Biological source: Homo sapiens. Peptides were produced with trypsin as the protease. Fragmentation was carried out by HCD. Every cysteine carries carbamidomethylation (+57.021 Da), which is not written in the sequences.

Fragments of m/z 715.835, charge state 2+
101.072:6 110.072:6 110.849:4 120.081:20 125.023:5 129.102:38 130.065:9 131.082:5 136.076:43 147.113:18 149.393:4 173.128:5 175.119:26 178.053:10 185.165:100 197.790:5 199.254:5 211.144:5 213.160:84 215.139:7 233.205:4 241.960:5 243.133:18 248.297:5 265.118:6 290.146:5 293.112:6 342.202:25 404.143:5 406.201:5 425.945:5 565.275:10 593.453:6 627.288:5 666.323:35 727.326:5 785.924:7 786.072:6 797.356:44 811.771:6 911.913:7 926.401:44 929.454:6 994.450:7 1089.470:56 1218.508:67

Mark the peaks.
175.119 → y(1) +R
290.146 → y(2) +D
565.275 → y(4) +QF
666.323 → y(5) +T
797.356 → y(6) +M
926.401 → y(7) +E
1089.470 → y(8) +Y
1218.508 → y(9) +E
213.160 → b(2) +VL
342.202 → b(3) +E
994.450 → b(8)
185.165 → a(2)
215.139 → int(LE-CO)
243.133 → int(LE)
265.118 → int(EY-CO)
293.112 → int(EY)
101.072 → Q immonium
120.081 → F immonium
136.076 → Y immonium

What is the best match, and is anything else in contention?
VLEYEMTQFDR, 99%

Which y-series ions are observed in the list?
y1, y2, y4, y5, y6, y7, y8 and y9.

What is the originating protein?
Ankyrin repeat domain-containing protein 50 (ANKRD50, Q9ULJ7), residues 1296 to 1306.